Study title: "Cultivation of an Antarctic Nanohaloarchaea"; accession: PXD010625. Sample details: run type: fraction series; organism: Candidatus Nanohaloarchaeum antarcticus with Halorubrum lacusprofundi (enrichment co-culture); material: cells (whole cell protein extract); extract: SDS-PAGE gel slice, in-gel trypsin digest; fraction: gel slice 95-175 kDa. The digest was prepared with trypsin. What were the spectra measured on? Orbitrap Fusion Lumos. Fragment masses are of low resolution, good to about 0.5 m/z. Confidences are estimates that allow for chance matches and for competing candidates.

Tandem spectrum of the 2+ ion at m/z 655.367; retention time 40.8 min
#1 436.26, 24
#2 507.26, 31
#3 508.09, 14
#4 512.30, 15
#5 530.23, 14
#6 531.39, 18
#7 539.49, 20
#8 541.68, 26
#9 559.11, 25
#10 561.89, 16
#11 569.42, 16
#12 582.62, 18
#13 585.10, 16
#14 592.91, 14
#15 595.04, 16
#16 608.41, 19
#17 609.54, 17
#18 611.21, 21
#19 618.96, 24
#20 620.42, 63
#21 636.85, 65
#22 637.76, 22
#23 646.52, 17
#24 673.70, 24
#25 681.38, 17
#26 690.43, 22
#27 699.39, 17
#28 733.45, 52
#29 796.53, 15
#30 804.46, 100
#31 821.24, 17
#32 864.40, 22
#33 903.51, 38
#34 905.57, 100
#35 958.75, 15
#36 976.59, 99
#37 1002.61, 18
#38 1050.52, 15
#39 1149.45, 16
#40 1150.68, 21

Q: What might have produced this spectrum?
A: YGIATAILAGFGR (confidence 99%)

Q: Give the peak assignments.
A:
* 804.46 = y8
* 905.57 = y9
* 976.59 = y10
* 620.42 = y6
* 733.45 = y7
* 507.26 = y5
* 436.26 = y4
* 690.43 = b7
* 646.52 = p-H2O++
* 508.09 = y5 13C

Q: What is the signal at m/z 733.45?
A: For m/z 733.45, the assignment is y7: the last 7 residues (ILAGFGR), charge 1+.